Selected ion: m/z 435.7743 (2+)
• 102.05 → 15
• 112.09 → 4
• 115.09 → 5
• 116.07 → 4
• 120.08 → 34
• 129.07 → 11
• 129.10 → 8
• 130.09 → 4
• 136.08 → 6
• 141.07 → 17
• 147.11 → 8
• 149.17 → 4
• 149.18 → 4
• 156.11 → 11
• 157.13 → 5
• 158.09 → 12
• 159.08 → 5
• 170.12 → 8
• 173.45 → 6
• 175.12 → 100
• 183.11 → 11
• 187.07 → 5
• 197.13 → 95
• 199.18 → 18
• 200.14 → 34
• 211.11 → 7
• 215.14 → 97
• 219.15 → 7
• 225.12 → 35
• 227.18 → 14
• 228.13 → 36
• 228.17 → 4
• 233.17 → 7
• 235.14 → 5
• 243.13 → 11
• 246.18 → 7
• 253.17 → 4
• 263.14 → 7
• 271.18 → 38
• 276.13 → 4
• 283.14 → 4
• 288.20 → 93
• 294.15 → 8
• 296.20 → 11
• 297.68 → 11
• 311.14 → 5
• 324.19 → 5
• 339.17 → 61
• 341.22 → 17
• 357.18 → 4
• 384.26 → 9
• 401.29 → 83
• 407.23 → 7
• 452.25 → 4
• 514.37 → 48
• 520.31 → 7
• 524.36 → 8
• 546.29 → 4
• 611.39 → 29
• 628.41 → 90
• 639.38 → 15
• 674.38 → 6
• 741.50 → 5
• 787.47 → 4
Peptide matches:
#1 ELNLILR [very high]
Modifications: none
Theoretical neutral mass: 869.5335 Da
Error: +0.7 ppm
Intensity explained: 68%
Backbone bonds with an ion: 6 of 6
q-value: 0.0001
From protein: Translation initiation factor IF-2 (infB, Q8R5Z1)
Location: 535-541
Taxon: Fusobacterium nucleatum
Stretches of unproven order: none
Ion assignments:
| m/z | ion |
|---|---|
| 175.12 | y1 |
| 215.14 | a2 |
| 288.20 | y2 |
| 628.41 | y5 |
| 401.29 | y3 |
| 339.17 | b3-18 |
| 514.37 | y4 |
| 271.18 | y2-17 |
| 228.13 | int. LN |
| 225.12 | b2-18 |
| 200.14 | int. LN-28 |
| 611.39 | y5-17 |
| 199.18 | int. LI-28 |
| 341.22 | int. LNL |
| 102.05 | a1 |
| 227.18 | int. LI |
| 158.09 | y1-17 |
| 243.13 | b2 |
| 384.26 | y3-17 |
| 741.50 | y6 |
| 357.18 | b3 |
| 112.09 | imm R-17 |
| 452.25 | b4-18 |

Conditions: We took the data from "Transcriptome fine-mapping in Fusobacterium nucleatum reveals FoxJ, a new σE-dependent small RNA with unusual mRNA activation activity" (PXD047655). Organism(s): Fusobacterium nucleatum subsp. nucleatum ATCC 23726. Recorded for this sample: strain: ATCC 23726; material: cells; genome: NZ_CP028109.1. Protease: trypsin. MS/MS on Orbitrap Fusion, fragmentation by HCD.